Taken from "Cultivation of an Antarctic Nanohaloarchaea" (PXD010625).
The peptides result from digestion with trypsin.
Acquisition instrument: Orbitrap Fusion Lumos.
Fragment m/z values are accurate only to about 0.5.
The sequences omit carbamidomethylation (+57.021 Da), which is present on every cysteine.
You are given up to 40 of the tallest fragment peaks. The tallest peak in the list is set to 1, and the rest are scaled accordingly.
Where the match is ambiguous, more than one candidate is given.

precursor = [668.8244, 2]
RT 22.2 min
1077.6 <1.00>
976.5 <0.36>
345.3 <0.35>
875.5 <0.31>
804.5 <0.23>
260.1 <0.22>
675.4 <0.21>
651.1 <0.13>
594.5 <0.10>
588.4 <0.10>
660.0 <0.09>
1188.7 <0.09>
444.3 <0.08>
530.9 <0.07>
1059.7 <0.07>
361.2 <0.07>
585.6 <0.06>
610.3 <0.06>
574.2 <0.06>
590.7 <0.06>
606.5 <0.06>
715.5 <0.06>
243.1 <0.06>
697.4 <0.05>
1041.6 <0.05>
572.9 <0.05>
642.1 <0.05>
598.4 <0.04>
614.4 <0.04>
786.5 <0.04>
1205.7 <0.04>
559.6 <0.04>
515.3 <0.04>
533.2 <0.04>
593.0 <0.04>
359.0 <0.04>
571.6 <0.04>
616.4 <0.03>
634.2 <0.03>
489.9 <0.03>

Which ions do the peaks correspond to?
{"345.3": "y3 +PTK", "444.3": "y4 +V", "588.4": "y6 +GS", "675.4": "y7 +S", "804.5": "y8 +E", "875.5": "y9 +A", "976.5": "y10 +T", "1077.6": "y11 +T", "1205.7": "y12 +Q", "260.1": "b2 +MQ", "361.2": "b3 +T", "533.2": "b5 +TA", "786.5": "y8-H2O", "1059.7": "y11-H2O", "1188.7": "y12-NH3", "594.5": "y12-H2O^2", "243.1": "b2-NH3", "515.3": "b5-H2O", "660.0": "prec-H2O^2"}

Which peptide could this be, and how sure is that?
  MQTTAESGSVPTK	99%

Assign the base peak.
m/z: 1077.6 | Ion: y11 | Description: the last 11 residues (TTAESGSVPTK), charge 1+